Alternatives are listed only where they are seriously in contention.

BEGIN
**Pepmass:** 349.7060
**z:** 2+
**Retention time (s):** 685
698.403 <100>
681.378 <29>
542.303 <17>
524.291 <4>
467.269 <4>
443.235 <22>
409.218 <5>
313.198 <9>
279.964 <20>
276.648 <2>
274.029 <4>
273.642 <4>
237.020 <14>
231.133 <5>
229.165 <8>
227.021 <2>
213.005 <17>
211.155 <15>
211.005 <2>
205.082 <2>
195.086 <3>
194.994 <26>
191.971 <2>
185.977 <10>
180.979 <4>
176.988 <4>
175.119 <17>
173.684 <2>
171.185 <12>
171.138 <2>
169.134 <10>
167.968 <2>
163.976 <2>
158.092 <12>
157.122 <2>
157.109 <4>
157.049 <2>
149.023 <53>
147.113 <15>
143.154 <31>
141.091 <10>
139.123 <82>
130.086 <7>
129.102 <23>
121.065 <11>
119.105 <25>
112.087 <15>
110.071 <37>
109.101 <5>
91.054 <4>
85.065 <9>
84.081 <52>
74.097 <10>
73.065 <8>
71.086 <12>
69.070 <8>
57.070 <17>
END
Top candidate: RVGPGGR [probable]
Modifications: none; Formula: C28H51N13O8; Calculated monoisotopic mass: 697.3984 Da; Intensity explained: 24%; Precursor neutral mass: 697.397 Da; Order not fixed by the main ion series: P4-G5
Annotated peaks: {"175.119": "y1", "443.235": "y5", "542.303": "y6", "313.198": "b3", "467.269": "b5", "524.291": "b6", "157.109": "y1-H2O", "158.092": "y1-NH3", "698.403": "prec", "112.087": "immonium R-NH3"}

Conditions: Organism of origin: Schistosoma mansoni. Sample conditions: material: male head; time: adult, 45 days after mouse infection; sex: male. Enzymatic digestion was performed using trypsin.